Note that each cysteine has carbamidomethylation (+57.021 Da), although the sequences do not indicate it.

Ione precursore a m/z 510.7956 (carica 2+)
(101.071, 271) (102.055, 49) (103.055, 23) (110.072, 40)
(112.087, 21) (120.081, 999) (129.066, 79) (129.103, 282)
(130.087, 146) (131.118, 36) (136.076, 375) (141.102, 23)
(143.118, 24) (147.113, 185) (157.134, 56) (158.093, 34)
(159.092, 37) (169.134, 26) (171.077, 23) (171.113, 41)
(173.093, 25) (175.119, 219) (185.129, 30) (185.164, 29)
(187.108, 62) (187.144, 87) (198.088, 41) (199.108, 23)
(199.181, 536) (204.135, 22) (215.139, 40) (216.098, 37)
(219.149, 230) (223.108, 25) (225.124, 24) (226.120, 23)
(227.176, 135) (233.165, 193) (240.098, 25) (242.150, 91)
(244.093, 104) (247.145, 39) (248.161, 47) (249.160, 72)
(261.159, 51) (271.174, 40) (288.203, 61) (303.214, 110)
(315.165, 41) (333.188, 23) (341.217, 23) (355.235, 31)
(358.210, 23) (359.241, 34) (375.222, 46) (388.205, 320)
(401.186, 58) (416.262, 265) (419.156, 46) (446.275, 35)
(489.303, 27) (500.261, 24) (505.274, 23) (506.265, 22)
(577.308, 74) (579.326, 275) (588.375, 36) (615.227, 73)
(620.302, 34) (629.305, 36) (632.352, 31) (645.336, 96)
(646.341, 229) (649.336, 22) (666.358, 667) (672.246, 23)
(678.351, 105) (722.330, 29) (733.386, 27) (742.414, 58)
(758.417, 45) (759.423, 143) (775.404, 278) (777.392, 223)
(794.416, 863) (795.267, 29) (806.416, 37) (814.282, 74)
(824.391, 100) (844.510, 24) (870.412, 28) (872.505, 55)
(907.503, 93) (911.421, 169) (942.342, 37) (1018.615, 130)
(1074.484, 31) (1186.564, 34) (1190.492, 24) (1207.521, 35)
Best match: LLQSYGALR, confident
Modifications: none
Formula: C46H77N13O13
Calculated mass: 1019.5764 Da
Error: +0.3 ppm
Cleavages seen: 8 of 8
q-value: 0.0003
Protein's organism: Trypanosoma brucei
Measured neutral mass: 1019.577 Da
Annotated peaks:
794.416	y7
666.358	y6
199.181	a2
136.076	immonium Y
579.326	y5
101.071	immonium Q
416.262	y4
777.392	y7-17
175.119	y1
227.176	b2
907.503	y8
242.150	internal-GAL
288.203	y2
271.174	y2-17
359.241	y3
158.093	y1-17
355.235	b3
733.386	b7
649.336	y6-17
112.087	immonium R-17

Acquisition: The material is from Trypanosoma brucei. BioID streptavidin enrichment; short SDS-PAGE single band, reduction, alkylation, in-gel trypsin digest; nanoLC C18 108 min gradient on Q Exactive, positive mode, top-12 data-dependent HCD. Sample details: material: cells; time: bloodstream form. For digestion, trypsin was used. MS/MS acquired on Q Exactive. These are deconvoluted peaks, so an ion of higher charge, the precursor included, can appear at its 1+ m/z.